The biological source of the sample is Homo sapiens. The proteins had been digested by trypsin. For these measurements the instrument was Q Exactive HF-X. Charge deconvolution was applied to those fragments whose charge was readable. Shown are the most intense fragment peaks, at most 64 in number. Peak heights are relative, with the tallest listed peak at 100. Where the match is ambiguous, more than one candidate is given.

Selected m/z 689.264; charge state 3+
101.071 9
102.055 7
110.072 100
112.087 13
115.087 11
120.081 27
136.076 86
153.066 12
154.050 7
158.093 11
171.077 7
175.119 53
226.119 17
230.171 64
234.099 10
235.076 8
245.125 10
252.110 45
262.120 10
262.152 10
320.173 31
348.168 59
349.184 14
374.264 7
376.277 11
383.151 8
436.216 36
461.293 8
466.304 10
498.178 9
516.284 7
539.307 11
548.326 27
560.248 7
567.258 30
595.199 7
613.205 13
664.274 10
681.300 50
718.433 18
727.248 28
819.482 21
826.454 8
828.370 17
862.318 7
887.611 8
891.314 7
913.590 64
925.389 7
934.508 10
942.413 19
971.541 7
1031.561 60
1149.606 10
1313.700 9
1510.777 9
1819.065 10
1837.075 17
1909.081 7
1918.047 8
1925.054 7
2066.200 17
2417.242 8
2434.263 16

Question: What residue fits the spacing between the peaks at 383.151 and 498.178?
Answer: A gap of 115.027 fits aspartate (D), residue mass 115.027.

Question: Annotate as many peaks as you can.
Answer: y1 at 175.12, y2 at 262.15, y3 at 349.18, y4 at 436.22, y5 at 567.26, y6 at 681.30, y7 at 828.37, y8 at 942.41, b3 at 252.11, b4 at 383.15, b5 at 498.18, b6 at 613.21, b8 at 727.25, y1-17 at 158.09, y2-17 at 245.13, y6-17 at 664.27, y8-17 at 925.39, b3-18 at 234.10, b6-18 at 595.20, internal SM[Oxidation] at 235.08, internal NF at 262.12, imm(H) at 110.07, imm(R-17) at 112.09, imm(F) at 120.08, imm(Y) at 136.08

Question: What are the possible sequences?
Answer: {"GGHMDDGGYSM[Oxidation]NFNMSSSR": "very high, 99%"}

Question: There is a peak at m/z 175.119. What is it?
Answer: m/z 175.119 is due to y1, that is, the last residue (R), charge 1+.

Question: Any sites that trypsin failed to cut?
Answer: No missed sites.